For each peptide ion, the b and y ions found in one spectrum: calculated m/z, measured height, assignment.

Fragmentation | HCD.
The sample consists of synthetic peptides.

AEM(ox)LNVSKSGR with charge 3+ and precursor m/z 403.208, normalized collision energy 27
175.119 2.0 <y1> / 201.087 30.0 <b2> / 224.137 2.0 <y4++> / 232.140 4.0 <y2> / 267.653 7.0 <y5++> / 317.188 7.0 <y6++> / 319.172 26.0 <y3> / 348.122 5.0 <b3> / 374.209 28.0 <y7++> / 430.751 48.0 <y8++>
447.267 16.0 <y4> / 504.269 100.0 <y9++> / 534.299 47.0 <y5> / 568.790 24.0 <y10++> / 575.249 3.0 <b5> / 633.368 17.0 <y6> / 747.411 26.0 <y7> / 860.495 7.0 <y8>

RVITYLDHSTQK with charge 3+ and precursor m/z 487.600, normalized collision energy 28
147.113 34.0 <y1> / 235.658 2.0 <b4++> / 256.177 3.0 <b2> / 275.171 5.0 <y2> / 300.659 44.0 <y5++> / 358.172 20.0 <y6++> / 369.261 19.0 <b3> / 376.219 10.0 <y3> / 414.714 10.0 <y7++> / 463.251 44.0 <y4>
470.309 57.0 <b4> / 496.246 4.0 <y8++> / 499.775 39.0 <b8++> / 543.291 29.0 <b9++> / 546.770 3.0 <y9++> / 593.814 25.0 <b10++> / 600.310 32.0 <y5> / 603.312 4.0 <y10++> / 633.372 100.0 <b5> / 652.846 3.0 <y11++>
657.844 31.0 <b11++> / 715.337 58.0 <y6> / 746.456 19.0 <b6> / 828.421 22.0 <y7> / 861.483 80.0 <b7> / 991.484 5.0 <y8> / 998.542 5.0 <b8>

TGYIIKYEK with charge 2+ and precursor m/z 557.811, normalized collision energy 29
147.113 29.0 <y1> / 159.076 28.0 <b2> / 276.155 11.0 <y2> / 322.140 88.0 <b3> / 397.245 14.0 <y6++> / 435.224 34.0 <b4> / 439.219 31.0 <y3> / 478.776 76.0 <y7++> / 507.287 62.0 <y8++> / 548.308 23.0 <b5>
567.314 38.0 <y4> / 680.398 100.0 <y5> / 793.482 88.0 <y6> / 956.545 26.0 <y7> / 968.509 21.0 <b8> / 1013.567 13.0 <y8>

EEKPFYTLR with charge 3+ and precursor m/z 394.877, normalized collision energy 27
175.119 21.0 <y1> / 195.129 6.0 <y3++> / 276.661 4.0 <y4++> / 288.203 30.0 <y2> / 389.251 100.0 <y3> / 398.721 3.0 <y6++> / 448.213 3.0 <b7++> / 462.769 3.0 <y7++> / 552.314 34.0 <y4> / 631.309 1.0 <b5>
699.382 4.0 <y5> / 796.435 6.0 <y6>

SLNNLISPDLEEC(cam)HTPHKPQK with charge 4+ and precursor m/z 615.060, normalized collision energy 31
147.113 9.1 <y1> / 201.123 51.1 <b2> / 275.171 3.4 <y2> / 315.166 9.1 <b3> / 367.719 5.7 <y6++> / 372.224 75.0 <y3> / 418.243 3.4 <y7++> / 421.208 2.3 <y10+++> / 429.209 18.2 <b4> / 486.772 3.4 <y8++>
500.319 12.5 <y4> / 501.917 3.4 <y12+++> / 542.293 39.8 <b5> / 566.788 8.0 <y9++> / 572.611 89.8 <y14+++> / 601.621 38.6 <y15+++> / 631.309 18.2 <y10++> / 637.378 6.8 <y5> / 655.377 5.7 <b6> / 695.830 23.9 <y11++>
734.431 43.2 <y6> / 752.372 44.3 <y12++> / 809.886 52.3 <y13++> / 811.878 2.3 <b14++> / 835.478 10.2 <y7> / 858.412 100.0 <y14++> / 901.928 97.7 <y15++> / 958.470 36.4 <y16++> / 972.537 4.5 <y8> / 1015.012 6.8 <y17++>
1132.568 9.1 <y9> / 1261.611 2.3 <y10> / 1390.653 3.4 <y11>

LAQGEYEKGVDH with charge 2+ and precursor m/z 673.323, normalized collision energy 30
156.077 63.4 <y1> / 185.128 31.0 <b2> / 271.104 39.4 <y2> / 313.187 23.9 <b3> / 427.194 28.2 <y4> / 555.289 19.7 <y5> / 581.262 93.0 <y10++> / 616.781 74.7 <y11++> / 847.394 39.4 <y7> / 976.437 16.9 <y8>
1033.458 100.0 <y9> / 1075.542 18.3 <b10> / 1190.569 33.8 <b11>

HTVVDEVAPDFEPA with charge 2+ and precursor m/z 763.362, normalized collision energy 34
187.108 100.0 <y2> / 239.114 11.0 <b2> / 338.182 8.0 <b3> / 437.251 7.0 <b4> / 552.278 10.0 <b5> / 675.298 2.0 <y6> / 681.320 19.0 <b6> / 780.389 18.0 <b7> / 851.426 24.0 <b8> / 1063.505 5.0 <b10>
1210.574 2.0 <b11> / 1339.616 7.0 <b12>

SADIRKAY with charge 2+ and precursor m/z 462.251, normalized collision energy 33
159.076 43.0 <b2> / 182.081 34.0 <y1> / 253.118 9.0 <y2> / 274.103 22.0 <b3> / 325.703 31.0 <y5++> / 371.714 25.0 <b7++> / 381.213 10.0 <y3> / 383.216 21.0 <y6++> / 418.735 27.0 <y7++> / 537.314 19.0 <y4>
543.289 5.0 <b5> / 650.398 54.0 <y5> / 671.383 18.0 <b6> / 742.421 12.0 <b7> / 765.425 100.0 <y6> / 836.462 12.0 <y7>

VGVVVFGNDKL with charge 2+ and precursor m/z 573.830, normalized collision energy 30
132.102 5.0 <y1> / 157.097 19.0 <b2> / 256.166 100.0 <b3> / 260.197 13.0 <y2> / 347.182 1.0 <y6++> / 355.234 57.0 <b4> / 375.224 7.0 <y3> / 396.716 2.0 <y7++> / 446.250 1.0 <y8++> / 454.302 9.0 <b5>
489.267 6.0 <y4> / 546.288 36.0 <y5> / 601.371 2.0 <b6> / 693.357 82.0 <y6> / 792.425 82.0 <y7> / 891.493 54.0 <y8> / 990.562 7.0 <y9> / 1047.583 21.0 <y10>

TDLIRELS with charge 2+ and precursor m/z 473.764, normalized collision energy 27
106.050 10.0 <y1> / 217.082 49.0 <b2> / 219.134 6.0 <y2> / 330.166 13.0 <b3> / 364.701 8.0 <b6++> / 365.727 5.0 <y6++> / 421.243 3.0 <b7++> / 504.278 30.0 <y4> / 599.351 8.0 <b5> / 617.362 62.0 <y5>
728.394 35.0 <b6> / 730.446 100.0 <y6> / 841.478 11.0 <b7> / 845.473 31.0 <y7>

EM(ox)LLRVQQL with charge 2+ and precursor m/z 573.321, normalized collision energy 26
132.102 20.2 <y1> / 260.160 58.4 <y2> / 277.085 46.1 <b2> / 379.715 4.5 <b6++> / 388.219 13.5 <y3> / 390.169 22.5 <b3> / 443.744 16.9 <b7++> / 487.287 9.0 <y4> / 503.253 2.2 <b4> / 507.774 49.4 <b8++>
643.389 69.7 <y5> / 659.354 20.2 <b5> / 756.473 64.1 <y6> / 758.423 28.1 <b6> / 869.557 100.0 <y7> / 886.482 80.9 <b7> / 1014.540 15.7 <b8>

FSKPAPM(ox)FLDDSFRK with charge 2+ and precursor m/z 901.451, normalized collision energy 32
147.113 7.9 <y1> / 235.108 4.8 <b2> / 363.203 9.5 <b3> / 460.255 6.3 <b4> / 514.264 3.2 <y8++> / 531.293 12.7 <b5> / 537.314 36.5 <y4> / 587.782 3.2 <y9++> / 636.308 100.0 <y10++> / 652.341 36.5 <y5>
671.827 9.5 <y11++> / 720.353 50.8 <y12++> / 750.347 3.2 <b13++> / 767.368 14.3 <y6> / 775.381 3.2 <b7> / 784.401 28.6 <y13++> / 827.917 3.2 <y14++> / 880.452 15.9 <y7> / 1027.521 28.6 <y8> / 1150.560 4.8 <b10>
1265.587 3.2 <b11> / 1271.609 47.6 <y10> / 1342.646 7.9 <y11> / 1439.699 69.8 <y12>